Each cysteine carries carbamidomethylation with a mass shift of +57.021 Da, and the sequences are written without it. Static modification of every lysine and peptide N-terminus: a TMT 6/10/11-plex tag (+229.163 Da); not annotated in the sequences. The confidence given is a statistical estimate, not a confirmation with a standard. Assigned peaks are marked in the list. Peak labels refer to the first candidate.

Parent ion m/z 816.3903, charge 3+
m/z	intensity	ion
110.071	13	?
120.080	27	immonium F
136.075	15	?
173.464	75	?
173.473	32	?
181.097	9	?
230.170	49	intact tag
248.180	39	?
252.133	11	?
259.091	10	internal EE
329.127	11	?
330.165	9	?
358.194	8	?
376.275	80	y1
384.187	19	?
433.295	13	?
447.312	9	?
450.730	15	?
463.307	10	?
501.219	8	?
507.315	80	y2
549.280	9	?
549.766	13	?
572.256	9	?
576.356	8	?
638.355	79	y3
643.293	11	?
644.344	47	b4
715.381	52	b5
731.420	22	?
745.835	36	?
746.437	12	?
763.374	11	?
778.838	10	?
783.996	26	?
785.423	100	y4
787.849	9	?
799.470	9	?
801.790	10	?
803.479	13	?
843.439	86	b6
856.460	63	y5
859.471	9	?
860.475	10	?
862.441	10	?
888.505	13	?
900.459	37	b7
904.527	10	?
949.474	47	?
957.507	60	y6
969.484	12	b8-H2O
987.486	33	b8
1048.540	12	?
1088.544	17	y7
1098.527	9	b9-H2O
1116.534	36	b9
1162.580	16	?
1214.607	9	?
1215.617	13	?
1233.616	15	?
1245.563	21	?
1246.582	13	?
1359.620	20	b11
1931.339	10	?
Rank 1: VEGEAQGSEENMTAFMMK
Estimated confidence: 99%
Other possibilities: none found
Mods: only the fixed ones | Share of listed intensity explained: 56% | Cleavages seen: 13 of 17 | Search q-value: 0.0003 | Measured neutral mass: 2446.149 Da | Order not fixed by the main ion series: V1-E4, E10-N11

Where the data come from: Taxonomy: Thermochaetoides thermophila. Conditions of this sample: strain: CGMCC 3.17990; material: mycelium; medium: CCM medium; time: 3 days growth; temperature: 30, 50 and 55 °C mixed in one TMT set; fraction: 8. Proteolysis: trypsin. The mass spectrometer used was Q Exactive Plus, with HCD as the fragmentation method.